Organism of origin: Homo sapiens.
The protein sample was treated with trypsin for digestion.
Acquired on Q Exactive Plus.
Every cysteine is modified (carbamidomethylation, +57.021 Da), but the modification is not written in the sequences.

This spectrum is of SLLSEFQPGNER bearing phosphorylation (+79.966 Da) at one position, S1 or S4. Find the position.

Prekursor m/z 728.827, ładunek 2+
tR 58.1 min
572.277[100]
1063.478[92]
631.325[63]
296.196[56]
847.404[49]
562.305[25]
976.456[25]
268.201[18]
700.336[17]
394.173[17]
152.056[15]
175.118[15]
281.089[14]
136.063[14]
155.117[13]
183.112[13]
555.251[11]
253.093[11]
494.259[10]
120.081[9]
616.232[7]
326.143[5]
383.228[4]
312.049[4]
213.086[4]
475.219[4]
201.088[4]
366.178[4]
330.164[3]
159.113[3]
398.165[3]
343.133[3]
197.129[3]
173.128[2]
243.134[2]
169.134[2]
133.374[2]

The site is S1, and the peptide is written S[Phospho]LLSEFQPGNER. The evidence from b2 at 281.089, b3 at 394.173 and y9 at 1063.478 fits S1 and not S4.

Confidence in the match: 0.99
Fragment matches:
ion	m/z
imm(F)	120.081
y1	175.118
b2-H3PO4	183.112
a2	253.093
b2	281.089
b3-H3PO4	296.196
int LSE	330.164
a3	366.178
b4-H3PO4	383.228
b3	394.173
int PGNE	398.165
y5-NH3	555.251
y5	572.277
y6	700.336
y7	847.404
y9	1063.478